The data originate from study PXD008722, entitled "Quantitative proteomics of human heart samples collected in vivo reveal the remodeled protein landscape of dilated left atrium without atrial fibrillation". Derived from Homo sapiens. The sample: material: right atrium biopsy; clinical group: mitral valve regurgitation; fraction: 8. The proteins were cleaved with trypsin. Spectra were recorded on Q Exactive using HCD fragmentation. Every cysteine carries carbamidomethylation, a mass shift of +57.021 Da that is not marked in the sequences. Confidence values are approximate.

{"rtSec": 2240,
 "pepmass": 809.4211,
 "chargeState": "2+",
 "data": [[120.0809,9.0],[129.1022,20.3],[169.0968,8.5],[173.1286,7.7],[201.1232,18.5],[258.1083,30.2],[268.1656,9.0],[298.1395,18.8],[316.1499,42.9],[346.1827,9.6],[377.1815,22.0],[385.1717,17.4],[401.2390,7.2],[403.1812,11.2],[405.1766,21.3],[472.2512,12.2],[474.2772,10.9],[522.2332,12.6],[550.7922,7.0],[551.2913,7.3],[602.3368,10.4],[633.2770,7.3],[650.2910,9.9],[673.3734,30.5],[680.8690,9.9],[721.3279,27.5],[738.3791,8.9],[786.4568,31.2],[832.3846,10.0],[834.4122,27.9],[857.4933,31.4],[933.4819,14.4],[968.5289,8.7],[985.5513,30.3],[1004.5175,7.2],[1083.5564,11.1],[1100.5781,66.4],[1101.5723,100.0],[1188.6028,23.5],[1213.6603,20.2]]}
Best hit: AADFIDQALAQKNGR
Reliability: 0.99
Monoisotopic mass: 1616.8271 Da
Cleavages seen: 11 of 14
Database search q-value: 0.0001
From protein: Dual specificity protein phosphatase 3 (DUSP3, P51452)
Species: Homo sapiens
Observed mass: 1616.828 Da
Order taken from the database: N13-R15
Annotation: [(346.1827, "y3 +NGR"), (474.2772, "y4 +K"), (602.3368, "y5 +Q"), (673.3734, "y6 +A"), (786.4568, "y7 +L"), (857.4933, "y8 +A"), (985.5513, "y9 +Q"), (1100.5781, "y10 +D"), (550.7922, "y10(2+)"), (1213.6603, "y11 +I"), (680.8690, "y12(2+) +F"), (738.3791, "y13(2+) +D"), (258.1083, "b3 +AAD"), (405.1766, "b4 +F"), (832.3846, "b8"), (968.5289, "y9-NH3"), (1083.5564, "y10-NH3"), (377.1815, "a4"), (120.0809, "Imm-F"), (551.2913, "y10(2+) isotope")]